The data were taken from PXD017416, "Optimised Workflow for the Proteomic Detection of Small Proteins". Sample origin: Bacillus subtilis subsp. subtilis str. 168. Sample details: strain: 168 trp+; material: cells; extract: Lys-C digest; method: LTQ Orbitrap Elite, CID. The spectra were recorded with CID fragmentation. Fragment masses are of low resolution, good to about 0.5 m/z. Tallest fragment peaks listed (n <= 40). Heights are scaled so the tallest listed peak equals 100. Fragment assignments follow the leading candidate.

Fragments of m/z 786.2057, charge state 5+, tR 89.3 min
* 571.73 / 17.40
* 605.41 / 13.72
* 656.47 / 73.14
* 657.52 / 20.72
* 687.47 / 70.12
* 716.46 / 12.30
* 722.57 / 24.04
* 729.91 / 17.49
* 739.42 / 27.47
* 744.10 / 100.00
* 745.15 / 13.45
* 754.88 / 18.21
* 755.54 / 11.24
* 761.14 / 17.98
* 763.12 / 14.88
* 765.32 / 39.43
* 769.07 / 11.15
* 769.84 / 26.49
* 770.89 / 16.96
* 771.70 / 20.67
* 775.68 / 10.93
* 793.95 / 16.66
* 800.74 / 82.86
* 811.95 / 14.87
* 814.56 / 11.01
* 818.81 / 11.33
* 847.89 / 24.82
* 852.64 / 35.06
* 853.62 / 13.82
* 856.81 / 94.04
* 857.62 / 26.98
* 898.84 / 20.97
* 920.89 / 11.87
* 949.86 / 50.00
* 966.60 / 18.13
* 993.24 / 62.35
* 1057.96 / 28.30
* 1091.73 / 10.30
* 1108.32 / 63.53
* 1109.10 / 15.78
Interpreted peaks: y6 (656.47); y7 (755.54); y8 (852.64); y9 (966.60); y18^2 (949.86); y19^2 (993.24); y20^2 (1057.96); y21^2 (1108.32); b14^2 (687.47); b15^2 (744.10); b16^2 (800.74); y16^2 or b17^2 (856.81); y6 isotope (657.52); y8 isotope (853.62)
Likeliest peptide: (carb)-GGHAIITADHGNADILITESGEPHTAHTTNPVPVIVTK
How sure: 25%
Competing matches: something else - 75%
Measured neutral mass: 3925.992 Da